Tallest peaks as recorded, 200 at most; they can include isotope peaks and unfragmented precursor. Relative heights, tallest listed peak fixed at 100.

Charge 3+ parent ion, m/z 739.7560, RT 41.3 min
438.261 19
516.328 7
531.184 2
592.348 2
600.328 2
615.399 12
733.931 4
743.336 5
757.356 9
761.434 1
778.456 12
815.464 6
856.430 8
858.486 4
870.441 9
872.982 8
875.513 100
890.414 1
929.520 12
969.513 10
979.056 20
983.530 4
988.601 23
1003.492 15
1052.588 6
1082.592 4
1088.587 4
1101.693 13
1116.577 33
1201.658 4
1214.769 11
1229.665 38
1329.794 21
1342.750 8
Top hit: LFVLDYHDLLLPYVNKVR, probability 0.99
Modified residues: none
Elemental formula: C107H165N25O26
Error: +4.7 ppm
Intensity explained: 87%
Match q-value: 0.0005
Observed mass: 2216.246 Da
Identified fragments: 875.513 = y7; 1229.665 = b10; 1116.577 = b9; 988.601 = y8; 1329.794 = y11; 979.056 = y16^2; 438.261 = y7^2; 1003.492 = b8; 1101.693 = y9; 778.456 = y6; 615.399 = y5; 929.520 = y15^2; 1214.769 = y10; 1342.750 = b11; 872.982 = y14^2; 516.328 = y4; 1052.588 = y17^2; 815.464 = y13^2; 733.931 = y12^2; 858.486 = y7-NH3; 1088.587 = a9; 531.184 = internal DYHD; 761.434 = y6-NH3

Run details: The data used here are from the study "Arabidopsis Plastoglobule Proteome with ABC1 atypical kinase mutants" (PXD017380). The sample was taken from Arabidopsis thaliana. Recorded for this sample: strain: Col-0; time: 2.5 weeks growth; medium: soil, 16 hour photoperiod. Digestion enzyme: trypsin. The mass spectrometer was Q Exactive.